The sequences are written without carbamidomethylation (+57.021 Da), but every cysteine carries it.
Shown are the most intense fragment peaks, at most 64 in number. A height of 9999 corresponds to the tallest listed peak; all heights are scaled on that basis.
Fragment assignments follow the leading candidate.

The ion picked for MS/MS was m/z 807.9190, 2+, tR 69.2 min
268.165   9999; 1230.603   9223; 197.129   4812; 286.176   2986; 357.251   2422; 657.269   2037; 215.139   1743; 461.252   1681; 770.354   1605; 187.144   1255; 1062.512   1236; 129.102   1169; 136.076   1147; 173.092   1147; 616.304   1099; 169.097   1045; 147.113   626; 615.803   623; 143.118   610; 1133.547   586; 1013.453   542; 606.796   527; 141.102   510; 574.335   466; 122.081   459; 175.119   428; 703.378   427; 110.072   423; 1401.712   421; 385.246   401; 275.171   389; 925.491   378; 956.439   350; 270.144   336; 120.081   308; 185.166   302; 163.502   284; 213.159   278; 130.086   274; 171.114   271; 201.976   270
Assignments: 129.10 (y1-H2O), 130.09 (y1-NH3), 141.10 (PA-CO internal), 143.12 (AV-CO internal), 147.11 (y1), 169.10 (PA internal), 171.11 (AV internal), 173.09 (TA internal), 187.14 (a2), 197.13 (b2-H2O), 215.14 (b2), 268.17 (b3-H2O), 270.14 (PAT internal), 275.17 (y3), 286.18 (b3), 357.25 (a4), 385.25 (b4), 461.25 (y4), 574.34 (y5), 606.80 (y11-H2O(2+)), 615.80 (y11(2+)), 657.27 (PATEEE internal), 703.38 (y6), 1062.51 (y9), 1133.55 (y10), 1230.60 (y11)
Peptide call: ITAVPATEEEIWGAK [0.99]
Elemental formula: C73H115N17O24
Explained intensity: 85%
Protein match: DUF3700 domain-containing protein (LOC101253225, A0A3Q7EHY8)
Neutral mass: 1613.823 Da
Residues the ladder does not order: I1-T2, T7-E9, G13-A14

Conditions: The sample derives from Solanum lycopersicum. The sample: strain: Micro-Tom; material: stamens from 10 mm floral buds. Digested with trypsin. Instrument | Q Exactive.